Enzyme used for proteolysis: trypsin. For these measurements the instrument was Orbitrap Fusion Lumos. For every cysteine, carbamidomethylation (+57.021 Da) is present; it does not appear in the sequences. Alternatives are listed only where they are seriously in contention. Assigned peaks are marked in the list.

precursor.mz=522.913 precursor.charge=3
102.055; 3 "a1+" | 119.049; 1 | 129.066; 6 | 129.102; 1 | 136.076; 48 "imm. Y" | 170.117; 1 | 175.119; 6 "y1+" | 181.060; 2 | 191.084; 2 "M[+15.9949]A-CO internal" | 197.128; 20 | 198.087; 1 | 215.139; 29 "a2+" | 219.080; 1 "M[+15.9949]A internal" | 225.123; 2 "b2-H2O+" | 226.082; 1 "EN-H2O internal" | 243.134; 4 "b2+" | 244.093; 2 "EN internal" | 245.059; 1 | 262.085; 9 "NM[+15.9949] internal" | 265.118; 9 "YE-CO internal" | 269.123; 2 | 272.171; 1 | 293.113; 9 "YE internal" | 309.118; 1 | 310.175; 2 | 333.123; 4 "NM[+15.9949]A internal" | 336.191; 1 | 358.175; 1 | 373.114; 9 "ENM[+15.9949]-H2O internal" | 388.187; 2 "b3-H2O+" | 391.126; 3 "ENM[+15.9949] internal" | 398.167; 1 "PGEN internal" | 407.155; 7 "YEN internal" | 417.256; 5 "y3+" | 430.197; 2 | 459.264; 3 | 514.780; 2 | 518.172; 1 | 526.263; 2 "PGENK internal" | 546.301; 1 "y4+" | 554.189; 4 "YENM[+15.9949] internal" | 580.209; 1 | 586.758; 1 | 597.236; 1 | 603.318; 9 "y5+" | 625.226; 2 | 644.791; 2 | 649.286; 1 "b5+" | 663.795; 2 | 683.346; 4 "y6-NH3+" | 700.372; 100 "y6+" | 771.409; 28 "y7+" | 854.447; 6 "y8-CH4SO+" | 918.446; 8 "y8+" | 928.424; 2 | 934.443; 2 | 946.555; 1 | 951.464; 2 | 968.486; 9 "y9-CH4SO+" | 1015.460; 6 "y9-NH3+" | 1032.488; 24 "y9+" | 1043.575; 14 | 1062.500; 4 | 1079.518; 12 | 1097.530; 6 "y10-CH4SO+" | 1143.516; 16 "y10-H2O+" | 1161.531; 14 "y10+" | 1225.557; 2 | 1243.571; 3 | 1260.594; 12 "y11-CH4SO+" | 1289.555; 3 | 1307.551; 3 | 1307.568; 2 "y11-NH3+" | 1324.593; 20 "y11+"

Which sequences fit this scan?
EIYENM[+15.9949]APGENKR
Conf.: 0.99